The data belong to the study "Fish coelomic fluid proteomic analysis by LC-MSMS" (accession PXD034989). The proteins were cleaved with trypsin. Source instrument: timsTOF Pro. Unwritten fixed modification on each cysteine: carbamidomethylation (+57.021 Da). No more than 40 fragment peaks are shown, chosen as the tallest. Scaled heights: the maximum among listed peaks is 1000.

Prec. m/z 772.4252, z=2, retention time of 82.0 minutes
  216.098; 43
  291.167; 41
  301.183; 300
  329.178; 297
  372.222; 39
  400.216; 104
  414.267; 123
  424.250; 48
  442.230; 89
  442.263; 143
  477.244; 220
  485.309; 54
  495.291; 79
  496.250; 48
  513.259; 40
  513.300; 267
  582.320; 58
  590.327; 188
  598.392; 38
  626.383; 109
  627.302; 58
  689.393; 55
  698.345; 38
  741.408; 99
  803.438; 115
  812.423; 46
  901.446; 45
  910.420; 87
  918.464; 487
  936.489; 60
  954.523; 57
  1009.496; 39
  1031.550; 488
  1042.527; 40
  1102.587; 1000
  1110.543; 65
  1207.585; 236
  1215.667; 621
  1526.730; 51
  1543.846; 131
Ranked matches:
* TGGIIAIDNVLWSGK (high)
Modified residues: none
Chemical formula: C70H114N18O21
Calculated monoisotopic mass: 1542.8406 Da
Precursor error: -3.1 ppm
Share of listed intensity explained: 84%
Bond coverage: 10 of 14
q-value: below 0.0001
Peaks accounted for:
291.167 → y3+ +SGK
477.244 → y4+ +W
590.327 → y5+ +L
689.393 → y6+ +V
803.438 → y7+ +N
918.464 → y8+ +D
1031.550 → y9+ +I
1102.587 → y10+ +A
1215.667 → y11+ +I
216.098 → b3+ +TGG
329.178 → b4+ +I
442.263 → b5+ +I
513.300 → b6+ +A
626.383 → b7+ +I
741.408 → b8+ +D
954.523 → b10+ +NV
901.446 → y8-NH3+
424.250 → b5-H2O+
495.291 → b6-H2O+
301.183 → a4+
414.267 → a5+
485.309 → a6+
598.392 → a7+
1543.846 → prec+
442.230 → internal IDNV